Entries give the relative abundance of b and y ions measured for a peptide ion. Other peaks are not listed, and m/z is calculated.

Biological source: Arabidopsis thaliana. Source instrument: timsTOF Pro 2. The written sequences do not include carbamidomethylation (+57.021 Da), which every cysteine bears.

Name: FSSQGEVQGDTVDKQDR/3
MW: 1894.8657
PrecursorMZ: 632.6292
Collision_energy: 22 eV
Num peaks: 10
322.140 58 b3
450.198 79 b4
630.813 53 y11++
723.845 87 y13++
760.395 56 y6
787.874 100 y14++
831.390 77 y15++
861.442 51 y7
874.906 56 y16++
1033.491 90 y9

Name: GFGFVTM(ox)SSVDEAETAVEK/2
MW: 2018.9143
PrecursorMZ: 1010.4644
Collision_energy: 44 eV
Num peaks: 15
375.224 53 y3
409.187 85 b4
446.261 52 y4
508.255 37 b5
547.309 79 y5
676.351 53 y6
747.388 87 y7
756.339 100 b7
876.431 46 y8
991.458 43 y9
1144.498 55 b11
1177.558 35 y11
1264.590 54 y12
1512.673 61 y14
1645.705 36 b16

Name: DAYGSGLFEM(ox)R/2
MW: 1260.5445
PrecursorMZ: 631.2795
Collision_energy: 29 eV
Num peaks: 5
598.265 100 y4
768.371 41 y6
855.403 56 y7
912.424 70 y8
1075.488 57 y9

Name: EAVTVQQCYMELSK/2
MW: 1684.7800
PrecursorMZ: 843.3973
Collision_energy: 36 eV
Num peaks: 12
300.155 100 b3
347.229 98 y3
401.203 72 b4
476.271 74 y4
500.271 53 b5
607.312 38 y5
930.406 65 y7
1058.464 61 y8
1079.483 72 b9
1186.523 59 y9
1285.592 45 y10
1386.639 92 y11

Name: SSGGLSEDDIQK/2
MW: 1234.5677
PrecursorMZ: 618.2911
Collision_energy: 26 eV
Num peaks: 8
275.171 36 y2
402.198 100 b5
618.309 93 y5
747.352 80 y6
834.384 24 y7
961.411 7 b10
1004.490 17 y9
1061.511 58 y10

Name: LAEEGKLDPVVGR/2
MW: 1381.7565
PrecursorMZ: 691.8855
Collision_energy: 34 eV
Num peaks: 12
314.171 48 b3
430.277 42 y4
527.330 100 y5
628.330 28 b6
642.357 50 y6
741.414 46 b7
755.441 30 y7
856.441 42 b8
940.557 33 y9
1052.562 33 b10
1069.600 25 y10
1198.643 25 y11

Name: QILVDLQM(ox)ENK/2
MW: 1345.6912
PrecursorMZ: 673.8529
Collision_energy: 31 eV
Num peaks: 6
454.302 70 b4
665.292 97 y5
778.376 50 y6
893.403 100 y7
992.472 96 y8
1105.556 68 y9

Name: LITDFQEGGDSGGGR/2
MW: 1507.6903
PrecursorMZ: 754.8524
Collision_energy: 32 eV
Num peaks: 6
548.242 49 y6
662.285 81 y8
718.377 33 b6
791.328 39 y9
919.386 100 y10
1282.529 44 y13